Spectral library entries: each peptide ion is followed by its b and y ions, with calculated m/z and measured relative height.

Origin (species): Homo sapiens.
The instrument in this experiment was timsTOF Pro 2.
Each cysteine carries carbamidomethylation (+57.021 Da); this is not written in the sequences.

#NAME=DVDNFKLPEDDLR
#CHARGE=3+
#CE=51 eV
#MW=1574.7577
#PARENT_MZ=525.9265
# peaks
1. 288.203 : 0.733 (y2)
2. 324.153 : 0.813 (y5^2)
3. 372.680 : 0.894 (y6^2)
4. 403.230 : 0.653 (y3)
5. 518.257 : 0.747 (y4)
6. 591.241 : 0.667 (b5)
7. 647.299 : 0.973 (y5)
8. 744.352 : 1.000 (y6)
9. 857.436 : 0.720 (y7)
10. 985.531 : 0.720 (y8)
11. 1132.600 : 0.773 (y9)

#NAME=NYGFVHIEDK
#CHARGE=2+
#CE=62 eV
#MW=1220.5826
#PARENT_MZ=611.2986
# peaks
1. 262.140 : 0.253 (y2)
2. 278.114 : 0.529 (b2)
3. 335.135 : 0.425 (b3)
4. 391.182 : 0.471 (y3)
5. 482.203 : 0.316 (b4)
6. 504.266 : 0.333 (y4)
7. 641.325 : 1.000 (y5)
8. 718.331 : 0.213 (b6)
9. 740.394 : 0.707 (y6)
10. 831.415 : 0.121 (b7)
11. 887.462 : 0.305 (y7)
12. 944.484 : 0.351 (y8)
13. 1107.547 : 0.287 (y9)

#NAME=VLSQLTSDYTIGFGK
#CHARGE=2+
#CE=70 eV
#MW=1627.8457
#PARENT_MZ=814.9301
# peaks
1. 204.134 : 0.438 (y2)
2. 213.160 : 0.381 (b2)
3. 351.203 : 0.350 (y3)
4. 408.224 : 0.894 (y4)
5. 521.308 : 0.638 (y5)
6. 541.334 : 0.400 (b5)
7. 622.356 : 0.525 (y6)
8. 785.419 : 0.288 (y7)
9. 900.446 : 0.387 (y8)
10. 987.478 : 0.881 (y9)
11. 1007.504 : 0.075 (b9)
12. 1088.526 : 1.000 (y10)
13. 1201.610 : 0.488 (y11)
14. 1329.668 : 0.281 (y12)
15. 1416.701 : 0.181 (y13)

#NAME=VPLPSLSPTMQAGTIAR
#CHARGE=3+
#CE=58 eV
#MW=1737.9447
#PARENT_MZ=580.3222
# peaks
1. 175.119 : 0.337 (y1)
2. 197.128 : 0.343 (b2)
3. 246.156 : 0.307 (y2)
4. 310.213 : 0.185 (b3)
5. 359.240 : 0.386 (y3)
6. 407.265 : 0.175 (b4)
7. 460.288 : 0.304 (y4)
8. 494.297 : 0.182 (b5)
9. 517.309 : 1.000 (y5)
10. 588.346 : 0.990 (y6)
11. 607.381 : 0.165 (b6)
12. 694.413 : 0.116 (b7)
13. 715.377 : 0.069 (y14^2)
14. 716.405 : 0.660 (y7)
15. 791.466 : 0.086 (b8)
16. 847.445 : 0.271 (y8)
17. 892.514 : 0.356 (b9)
18. 948.493 : 0.116 (y9)
19. 1023.554 : 0.132 (b10)
20. 1045.546 : 0.036 (y10)
21. 1245.662 : 0.109 (y12)

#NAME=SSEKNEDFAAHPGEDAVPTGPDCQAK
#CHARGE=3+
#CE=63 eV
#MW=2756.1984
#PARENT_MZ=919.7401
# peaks
1. 218.150 : 0.124 (y2)
2. 304.114 : 0.119 (b3)
3. 338.151 : 0.125 (b6^2)
4. 346.208 : 0.128 (y3)
5. 359.663 : 0.128 (y6^2)
6. 388.174 : 0.089 (y7^2)
7. 432.209 : 0.057 (b4)
8. 469.199 : 0.090 (b8^2)
9. 487.224 : 0.116 (y9^2)
10. 504.717 : 0.103 (b9^2)
11. 506.239 : 0.285 (y4)
12. 536.758 : 0.150 (y10^2)
13. 540.236 : 0.118 (b10^2)
14. 546.252 : 0.118 (b5)
15. 572.277 : 0.039 (y11^2)
16. 608.765 : 0.156 (b11^2)
17. 621.266 : 0.093 (y5)
18. 657.291 : 0.052 (b12^2)
19. 675.294 : 0.114 (b6)
20. 685.802 : 0.057 (b13^2)
21. 694.312 : 0.064 (y13^2)
22. 718.319 : 0.191 (y6)
23. 750.323 : 0.098 (b14^2)
24. 771.349 : 0.416 (y15^2)
25. 775.340 : 0.480 (y7)
26. 790.321 : 0.103 (b7)
27. 807.837 : 0.099 (b15^2)
28. 839.878 : 0.183 (y16^2)
29. 843.356 : 0.313 (b16^2)
30. 875.397 : 0.052 (y17^2)
31. 876.388 : 0.077 (y8)
32. 892.890 : 0.422 (b17^2)
33. 910.915 : 0.092 (y18^2)
34. 937.390 : 0.063 (b8)
35. 941.416 : 0.032 (b18^2)
36. 973.441 : 1.000 (y9)
37. 984.449 : 0.176 (y19^2)
38. 991.940 : 0.102 (b19^2)
39. 1008.427 : 0.076 (b9)
40. 1020.451 : 0.086 (b20^2)
41. 1041.963 : 0.074 (y20^2)
42. 1072.509 : 0.087 (y10)
43. 1079.464 : 0.031 (b10)
44. 1106.484 : 0.114 (y21^2)
45. 1126.491 : 0.111 (b22^2)
46. 1143.546 : 0.015 (y11)
47. 1163.506 : 0.146 (y22^2)
48. 1216.523 : 0.108 (b11)
49. 1227.553 : 0.064 (y23^2)
50. 1258.573 : 0.051 (y12)
51. 1270.535 : 0.119 (b24^2)
52. 1292.074 : 0.093 (y24^2)
53. 1306.054 : 0.077 (b25^2)
54. 1387.616 : 0.032 (y13)
55. 1444.637 : 0.089 (y14)
56. 1541.690 : 0.031 (y15)
57. 1685.704 : 0.058 (b16)
58. 1749.786 : 0.035 (y17)
59. 1784.772 : 0.015 (b17)
60. 1967.892 : 0.080 (y19)

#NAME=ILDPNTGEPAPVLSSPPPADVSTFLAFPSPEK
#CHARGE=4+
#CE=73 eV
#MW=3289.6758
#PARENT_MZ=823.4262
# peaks
1. 187.108 : 0.333 (y3^2)
2. 276.155 : 0.444 (y2)
3. 373.208 : 0.508 (y3)
4. 460.240 : 0.421 (y4)
5. 557.293 : 1.000 (y5)
6. 654.346 : 0.270 (b6)
7. 704.361 : 0.524 (y6)
8. 775.398 : 0.675 (y7)
9. 840.410 : 0.333 (b8)
10. 851.938 : 0.532 (y16^2)
11. 888.483 : 0.421 (y8)
12. 900.464 : 0.087 (y17^2)
13. 937.463 : 0.476 (b9)
14. 1008.500 : 0.071 (b10)
15. 1035.551 : 0.643 (y9)
16. 1204.621 : 0.341 (b12)
17. 1223.631 : 0.071 (y11)
18. 1322.699 : 0.222 (y12)
19. 1605.816 : 0.262 (y15)
20. 1702.869 : 0.397 (y16)

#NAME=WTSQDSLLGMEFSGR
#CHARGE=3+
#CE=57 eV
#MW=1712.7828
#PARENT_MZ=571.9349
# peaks
1. 232.140 : 0.403 (y2)
2. 288.134 : 0.419 (b2)
3. 319.172 : 1.000 (y3)
4. 466.241 : 0.686 (y4)
5. 595.283 : 0.791 (y5)
6. 618.252 : 0.250 (b5)
7. 783.345 : 0.871 (y7)
8. 818.368 : 0.548 (b7)
9. 896.429 : 0.314 (y8)
10. 988.473 : 0.363 (b9)
11. 1211.573 : 0.081 (y11)

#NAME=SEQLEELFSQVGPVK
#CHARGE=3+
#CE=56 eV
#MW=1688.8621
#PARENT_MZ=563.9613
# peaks
1. 217.082 : 0.705 (b2)
2. 246.181 : 0.332 (y2)
3. 250.166 : 0.214 (y5^2)
4. 343.234 : 0.423 (y3)
5. 345.140 : 0.682 (b3)
6. 400.255 : 1.000 (y4)
7. 458.225 : 0.177 (b4)
8. 499.324 : 0.264 (y5)
9. 587.267 : 0.123 (b5)
10. 627.382 : 0.232 (y6)
11. 714.414 : 0.559 (y7)
12. 716.310 : 0.109 (b6)
13. 861.483 : 0.545 (y8)

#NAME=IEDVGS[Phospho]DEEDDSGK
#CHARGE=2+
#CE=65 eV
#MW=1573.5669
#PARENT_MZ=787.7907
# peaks
1. 204.134 : 0.258 (y2)
2. 243.134 : 0.340 (b2)
3. 291.166 : 0.720 (y3)
4. 358.161 : 1.000 (b3)
5. 406.193 : 0.676 (y4)
6. 457.229 : 0.283 (b4)
7. 514.251 : 0.076 (b5)
8. 521.220 : 0.189 (y5)
9. 650.263 : 0.340 (y6)
10. 779.305 : 0.182 (y7)
11. 796.276 : 0.138 (b7)
12. 894.332 : 0.154 (y8)
13. 925.319 : 0.157 (b8)
14. 1054.361 : 0.031 (b9)
15. 1061.331 : 0.296 (y9)
16. 1118.352 : 0.107 (y10)
17. 1217.421 : 0.057 (y11)
18. 1332.448 : 0.157 (y12)
19. 1461.490 : 0.151 (y13)

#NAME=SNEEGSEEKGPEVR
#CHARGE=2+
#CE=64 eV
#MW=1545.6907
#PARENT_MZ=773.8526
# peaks
1. 175.119 : 0.089 (y1)
2. 202.082 : 0.335 (b2)
3. 274.187 : 0.625 (y2)
4. 331.125 : 0.199 (b3)
5. 403.230 : 0.128 (y3)
6. 460.167 : 0.255 (b4)
7. 500.283 : 0.509 (y4)
8. 517.189 : 0.123 (b5)
9. 557.304 : 0.980 (y5)
10. 604.221 : 0.219 (b6)
11. 685.399 : 1.000 (y6)
12. 733.263 : 0.041 (b7)
13. 814.442 : 0.461 (y7)
14. 862.306 : 0.141 (b8)
15. 943.484 : 0.351 (y8)
16. 990.401 : 0.110 (b9)
17. 1030.516 : 0.119 (y9)
18. 1047.422 : 0.169 (b10)
19. 1087.538 : 0.517 (y10)
20. 1144.475 : 0.110 (b11)
21. 1216.580 : 0.190 (y11)
22. 1273.518 : 0.061 (b12)
23. 1345.623 : 0.052 (y12)
24. 1372.586 : 0.095 (b13)

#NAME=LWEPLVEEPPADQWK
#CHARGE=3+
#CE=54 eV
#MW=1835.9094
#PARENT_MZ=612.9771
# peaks
1. 300.171 : 0.248 (b2)
2. 372.687 : 0.655 (y6^2)
3. 421.214 : 0.743 (y7^2)
4. 429.213 : 0.478 (b3)
5. 526.266 : 0.779 (b4)
6. 576.278 : 0.389 (y4)
7. 639.350 : 0.381 (b5)
8. 647.315 : 0.327 (y5)
9. 738.419 : 0.292 (b6)
10. 744.367 : 0.912 (y6)
11. 841.420 : 1.000 (y7)
12. 1099.505 : 0.274 (y9)